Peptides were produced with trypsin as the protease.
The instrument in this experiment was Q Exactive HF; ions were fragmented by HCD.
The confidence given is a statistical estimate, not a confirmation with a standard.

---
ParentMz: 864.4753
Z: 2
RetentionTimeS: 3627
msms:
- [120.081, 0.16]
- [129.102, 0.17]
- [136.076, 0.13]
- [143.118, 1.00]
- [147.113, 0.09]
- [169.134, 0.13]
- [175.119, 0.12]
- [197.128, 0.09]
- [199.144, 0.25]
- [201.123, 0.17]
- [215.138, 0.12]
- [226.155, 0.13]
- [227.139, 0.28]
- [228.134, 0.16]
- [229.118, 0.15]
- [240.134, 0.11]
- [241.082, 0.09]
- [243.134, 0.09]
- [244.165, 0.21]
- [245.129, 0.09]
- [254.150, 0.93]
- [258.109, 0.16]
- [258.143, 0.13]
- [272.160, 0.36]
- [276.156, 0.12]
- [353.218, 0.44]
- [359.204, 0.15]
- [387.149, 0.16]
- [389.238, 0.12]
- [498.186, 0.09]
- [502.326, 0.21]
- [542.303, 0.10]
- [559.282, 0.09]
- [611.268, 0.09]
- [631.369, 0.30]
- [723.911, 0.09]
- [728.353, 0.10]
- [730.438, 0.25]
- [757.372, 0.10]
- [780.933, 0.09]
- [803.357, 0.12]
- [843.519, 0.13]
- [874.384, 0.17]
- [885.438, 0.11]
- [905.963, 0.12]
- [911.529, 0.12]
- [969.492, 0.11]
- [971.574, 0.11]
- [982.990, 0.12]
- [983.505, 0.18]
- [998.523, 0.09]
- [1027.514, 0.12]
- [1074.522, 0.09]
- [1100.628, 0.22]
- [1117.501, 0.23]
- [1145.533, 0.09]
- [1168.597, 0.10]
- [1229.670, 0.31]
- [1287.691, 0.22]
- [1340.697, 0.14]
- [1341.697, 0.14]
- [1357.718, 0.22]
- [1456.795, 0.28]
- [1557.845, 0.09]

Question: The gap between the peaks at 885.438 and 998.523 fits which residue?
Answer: Measured gap 113.085 versus residue mass 113.084: a match to leucine or isoleucine (L/I).

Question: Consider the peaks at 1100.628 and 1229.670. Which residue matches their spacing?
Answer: Gap: 129.042 | Match: glutamate (E) | Residue mass: 129.043

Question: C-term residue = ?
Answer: That is lysine (K).

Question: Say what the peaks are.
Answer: {"y1 +K": 147.113, "y2 +E": 276.156, "y3 +I": 389.238, "y4 +L": 502.326, "y5 +E": 631.369, "y6 +V": 730.438, "y7 +I": 843.519, "y8 +Q": 971.574, "y9 +E": 1100.628, "y10 +E": 1229.670, "y11 +Q": 1357.718, "y12 +V": 1456.795, "y13 +T": 1557.845, "b2 +[Carbamidomethyl]-LT": 272.160, "b6": 757.372, "b7 +Q": 885.438, "b8 +I": 998.523, "y1-18": 129.102, "y2-18": 258.143, "y9-17^2": 542.303, "y11-17": 1340.697, "b2-18": 254.150, "b3-18": 353.218, "a1": 143.118, "a2": 244.165, "int. TV": 201.123, "int. EL-28": 215.138, "int. VQ": 228.134, "int. VE": 229.118, "int. EL": 243.134, "int. QE": 258.109, "int. QEE": 387.149, "y11-17 iso1": 1341.697}

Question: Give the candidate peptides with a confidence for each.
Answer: [Carbamidomethyl]-LTVQEEQIVELIEK 85%

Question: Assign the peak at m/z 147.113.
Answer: The identity of the m/z 147.113 peak is y1: the last residue (K), charge 1+.

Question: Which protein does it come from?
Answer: Kinesin-like protein KIF11 (KIF11, P52732), residues 412 to 425.